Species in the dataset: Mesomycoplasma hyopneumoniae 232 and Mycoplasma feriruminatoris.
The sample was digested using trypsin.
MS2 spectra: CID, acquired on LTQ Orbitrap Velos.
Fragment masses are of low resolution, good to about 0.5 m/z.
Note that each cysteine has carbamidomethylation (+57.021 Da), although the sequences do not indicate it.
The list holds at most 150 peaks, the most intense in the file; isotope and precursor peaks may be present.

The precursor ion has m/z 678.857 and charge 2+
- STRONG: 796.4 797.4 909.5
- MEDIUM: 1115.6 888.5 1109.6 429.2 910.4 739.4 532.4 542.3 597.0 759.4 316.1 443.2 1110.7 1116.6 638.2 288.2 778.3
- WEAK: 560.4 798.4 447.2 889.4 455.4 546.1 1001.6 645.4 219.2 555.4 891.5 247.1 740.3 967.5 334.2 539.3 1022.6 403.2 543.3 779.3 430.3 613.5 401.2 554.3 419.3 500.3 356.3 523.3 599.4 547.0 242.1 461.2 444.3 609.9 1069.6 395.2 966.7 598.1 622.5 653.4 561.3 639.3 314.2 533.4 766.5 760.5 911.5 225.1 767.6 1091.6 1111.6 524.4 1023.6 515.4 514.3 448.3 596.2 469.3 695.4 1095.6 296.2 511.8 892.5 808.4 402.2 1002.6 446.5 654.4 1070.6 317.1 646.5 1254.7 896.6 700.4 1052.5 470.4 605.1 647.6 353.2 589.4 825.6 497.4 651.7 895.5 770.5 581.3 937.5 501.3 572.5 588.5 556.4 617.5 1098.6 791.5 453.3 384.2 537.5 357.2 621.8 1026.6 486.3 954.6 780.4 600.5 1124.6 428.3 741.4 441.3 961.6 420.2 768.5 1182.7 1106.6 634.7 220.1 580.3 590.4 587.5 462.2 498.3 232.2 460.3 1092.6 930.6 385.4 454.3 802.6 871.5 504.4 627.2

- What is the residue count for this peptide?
  Its length is 11 residues.

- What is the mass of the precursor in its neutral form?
  Computed: 1355.699 Da. Method: (m/z − 1.00728) × 2.

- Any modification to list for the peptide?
  No.

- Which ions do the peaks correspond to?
  288.2: y2 | 403.2: y3 | 532.4: y4 | 645.4: y5 | 759.4: y6 | 888.5: y7 | 1001.6: y8 | 1115.6: y9 | 242.1: b2 | 356.3: b3 | 469.3: b4 | 825.6: b7 | 1069.6: b9 | 514.3: y4-H2O | 225.1: b2-NH3 | 695.4: b6-NH3 | 808.4: b7-NH3 | 1052.5: b9-NH3 | 533.4: y4 13C | 646.5: y5 13C | 760.5: y6 13C | 889.4: y7 13C | 1002.6: y8 13C | 1070.6: b9 13C | 1116.6: y9 13C

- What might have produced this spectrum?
  IQNLENLEDIR (99%)